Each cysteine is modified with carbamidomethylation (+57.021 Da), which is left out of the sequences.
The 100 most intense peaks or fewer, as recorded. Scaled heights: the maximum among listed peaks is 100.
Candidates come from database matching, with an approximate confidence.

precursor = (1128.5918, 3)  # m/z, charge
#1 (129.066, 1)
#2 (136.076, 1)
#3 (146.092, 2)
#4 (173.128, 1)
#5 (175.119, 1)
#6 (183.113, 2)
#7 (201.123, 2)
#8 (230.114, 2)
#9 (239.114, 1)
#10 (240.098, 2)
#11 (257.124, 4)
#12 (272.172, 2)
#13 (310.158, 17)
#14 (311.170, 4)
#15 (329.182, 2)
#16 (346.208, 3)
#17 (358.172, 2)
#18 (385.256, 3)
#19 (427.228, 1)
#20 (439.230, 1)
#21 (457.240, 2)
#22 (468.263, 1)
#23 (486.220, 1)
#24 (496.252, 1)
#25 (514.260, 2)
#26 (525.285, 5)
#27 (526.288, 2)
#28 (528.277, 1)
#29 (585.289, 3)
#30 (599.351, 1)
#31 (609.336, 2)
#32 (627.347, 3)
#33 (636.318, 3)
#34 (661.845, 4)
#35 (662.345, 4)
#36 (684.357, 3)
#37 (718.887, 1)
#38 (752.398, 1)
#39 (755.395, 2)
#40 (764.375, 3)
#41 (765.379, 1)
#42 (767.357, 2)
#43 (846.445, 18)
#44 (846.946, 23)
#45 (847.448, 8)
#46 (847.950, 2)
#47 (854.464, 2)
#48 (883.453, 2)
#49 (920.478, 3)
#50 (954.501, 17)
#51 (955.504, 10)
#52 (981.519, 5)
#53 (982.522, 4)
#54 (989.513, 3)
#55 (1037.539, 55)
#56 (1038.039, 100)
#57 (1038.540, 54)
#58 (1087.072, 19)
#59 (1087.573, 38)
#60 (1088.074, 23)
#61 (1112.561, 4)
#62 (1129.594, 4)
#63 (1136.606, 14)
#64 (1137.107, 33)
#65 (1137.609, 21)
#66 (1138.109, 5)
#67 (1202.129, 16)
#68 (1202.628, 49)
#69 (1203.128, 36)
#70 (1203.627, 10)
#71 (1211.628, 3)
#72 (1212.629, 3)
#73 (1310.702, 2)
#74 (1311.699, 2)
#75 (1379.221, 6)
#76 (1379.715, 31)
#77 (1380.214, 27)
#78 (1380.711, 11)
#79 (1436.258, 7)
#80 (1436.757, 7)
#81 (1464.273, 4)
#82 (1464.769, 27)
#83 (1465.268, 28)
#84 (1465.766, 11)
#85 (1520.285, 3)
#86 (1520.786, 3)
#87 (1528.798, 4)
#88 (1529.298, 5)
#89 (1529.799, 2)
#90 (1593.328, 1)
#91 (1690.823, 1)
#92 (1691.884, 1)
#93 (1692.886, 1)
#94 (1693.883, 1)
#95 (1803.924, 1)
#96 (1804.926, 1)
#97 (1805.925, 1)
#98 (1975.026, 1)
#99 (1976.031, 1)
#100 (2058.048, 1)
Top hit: VTQQGLK(bio)MVVPGLDGAQIPRDPSQQELPR
Probability: 90%
Formula: C146H243N43O45S2; Theoretical neutral mass: 3382.7490 Da; Intensity explained: 68%; Bond coverage: 16 of 28; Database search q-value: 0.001; Organism: Homo sapiens; Precursor neutral mass: 3382.754 Da; Order taken from the database: V1-T2, P11-G12, L13-D14, G15-I18, P19-D21, P22-E26
Identified fragments: int(GA) (129.066) | a2+ (173.128) | y1+ (175.119) | b2-H2O+ (183.113) | b2+ (201.123) | int(TQ) (230.114) | int(QQ) (257.124) | y2+ (272.172) | b3-H2O+ (311.170) | b3+ (329.182) | int(TQQ) (358.172) | y3+ (385.256) | int(QQGL) (427.228) | b4-H2O+ (439.230) | b4+ (457.240) | int(LK(bio)) (468.263) | int(K(bio)M) (486.220) | b5-H2O+ (496.252) | b5+ (514.260) | int(GLK(bio)) (525.285) | int(GLK(bio)) iso1 (526.288) | int(K(bio)MV) (585.289) | a6+ (599.351) | b6-H2O+ (609.336) | b6+ (627.347) | y11++ (661.845) | y11++ iso1 (662.345) | int(K(bio)MVV) (684.357) | y15++ (846.445) | b14++ (846.946) | b14++ iso1 (847.448) | b14++ iso2 (847.950) | y8+ (954.501) | y8+ iso1 (955.504) | b7+ (981.519) | b7+ iso1 (982.522) | y19++ (1037.539) | y19++ iso1 (1038.039) | y19++ iso2 (1038.540) | y20++ (1087.072) | y20++ iso1 (1087.573) | y20++ iso2 (1088.074) | b8+ (1112.561) | y21++ (1136.606) | y21++ iso1 (1137.107) | y21++ iso2 (1137.609) | y21++ iso3 (1138.109) | y22++ (1202.129) | b9+ (1211.628) | b9+ iso1 (1212.629) | b10+ (1310.702) | b10+ iso1 (1311.699) | y23++ (1379.221) | y25++ (1464.273) | b12+ (1464.769) | b12+ iso1 (1465.766) | y15+ (1691.884) | y15+ iso1 (1692.886) | y15+ iso2 (1693.883) | b16-NH3+ (1803.924) | b16-NH3+ iso1 (1804.926) | b16-NH3+ iso2 (1805.925)

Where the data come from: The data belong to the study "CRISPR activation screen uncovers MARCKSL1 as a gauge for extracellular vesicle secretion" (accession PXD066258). Species of origin: Homo sapiens. Cleaved with trypsin. Fragment ions were generated by HCD.